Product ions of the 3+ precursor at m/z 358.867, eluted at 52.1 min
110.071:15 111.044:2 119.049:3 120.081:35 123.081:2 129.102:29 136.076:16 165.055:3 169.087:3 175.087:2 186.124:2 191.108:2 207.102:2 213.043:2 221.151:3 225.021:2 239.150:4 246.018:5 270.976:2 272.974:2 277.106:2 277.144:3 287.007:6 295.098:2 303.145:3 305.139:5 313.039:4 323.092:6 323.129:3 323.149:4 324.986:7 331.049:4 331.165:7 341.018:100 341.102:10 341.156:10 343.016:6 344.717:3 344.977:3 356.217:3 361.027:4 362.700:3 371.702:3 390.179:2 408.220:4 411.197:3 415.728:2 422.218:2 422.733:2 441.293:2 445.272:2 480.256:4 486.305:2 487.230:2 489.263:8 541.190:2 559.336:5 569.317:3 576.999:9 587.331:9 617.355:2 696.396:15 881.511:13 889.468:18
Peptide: GKVRFPSHF, probability 98%
Chemical formula: C51H75N15O11
Monoisotopic mass: 1073.5770 Da
Explained intensity: 18%
Bond coverage: 5 of 8
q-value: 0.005
Order not shown by the fragments: G1-K2, V3-R4, H8-F9
Fragment ions:
110.071  imm H
120.081  imm F
186.124  b2
221.151  b4 2+
303.145  y2
390.179  y3
441.293  b4
487.230  y4
889.468  y7

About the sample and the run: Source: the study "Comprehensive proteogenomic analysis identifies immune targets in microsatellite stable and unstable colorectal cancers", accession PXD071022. Organism of origin: Homo sapiens. Conditions of this sample: material: primary tumor tissue (colon); clinical group: colorectal adenocarcinoma; extract: HLA class I peptides (W6/32 immunoprecipitation). Digestion enzyme: none used. Recorded on Orbitrap Ascend.